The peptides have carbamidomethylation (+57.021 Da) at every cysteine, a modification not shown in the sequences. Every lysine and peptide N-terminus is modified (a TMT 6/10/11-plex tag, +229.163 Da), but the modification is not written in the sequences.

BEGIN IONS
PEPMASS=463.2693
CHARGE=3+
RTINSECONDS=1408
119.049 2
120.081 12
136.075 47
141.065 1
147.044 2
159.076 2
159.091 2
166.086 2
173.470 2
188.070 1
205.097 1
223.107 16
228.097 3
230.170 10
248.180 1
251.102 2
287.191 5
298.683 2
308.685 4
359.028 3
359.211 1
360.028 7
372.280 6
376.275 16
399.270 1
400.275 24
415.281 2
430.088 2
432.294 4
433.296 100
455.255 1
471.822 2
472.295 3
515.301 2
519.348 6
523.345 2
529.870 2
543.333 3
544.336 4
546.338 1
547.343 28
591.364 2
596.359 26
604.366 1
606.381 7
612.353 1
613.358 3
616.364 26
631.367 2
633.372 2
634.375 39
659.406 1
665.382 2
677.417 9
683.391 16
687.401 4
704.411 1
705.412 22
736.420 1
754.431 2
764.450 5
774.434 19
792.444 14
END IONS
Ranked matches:
#1 GLFSASYGK	confident
Modifications: only the fixed ones; Monoisotopic mass: 1386.7913 Da; Precursor mass error: -3.8 ppm; Matched intensity: 86%; Protein: Lactose permease-like protein (CTHT_0055680, G0SC27); Position in protein: 412-420; Organism: Chaetomium thermophilum; Residues whose order the peaks leave open: none
Fragment assignments: 120.081 immonium F; 136.075 immonium Y; 141.065 internal-SA-H2O; 159.076 internal-SA; 223.107 internal-SY-CO; 230.170 tag ion; 251.102 internal-SY; 287.191 b1; 298.683 y3²⁺; 372.280 a2; 376.275 y1; 400.275 b2; 433.296 y2; 519.348 a3; 547.343 b3; 596.359 y3; 606.381 a4; 616.364 b4-H2O; 634.375 b4; 665.382 y4-H2O; 677.417 a5; 683.391 y4; 687.401 b5-H2O; 705.412 b5; 736.420 y5-H2O; 754.431 y5; 764.450 a6; 774.434 b6-H2O; 792.444 b6

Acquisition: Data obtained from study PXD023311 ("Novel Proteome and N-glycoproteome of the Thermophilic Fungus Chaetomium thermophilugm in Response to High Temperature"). In terms of species, the sample is from Thermochaetoides thermophila. Sample conditions: strain: CGMCC 3.17990; material: mycelium; medium: CCM medium; time: 3 days growth; temperature: 30, 50 and 55 °C mixed in one TMT set; fraction: 10. Cleaved with trypsin. Spectra were recorded on Q Exactive Plus using HCD fragmentation.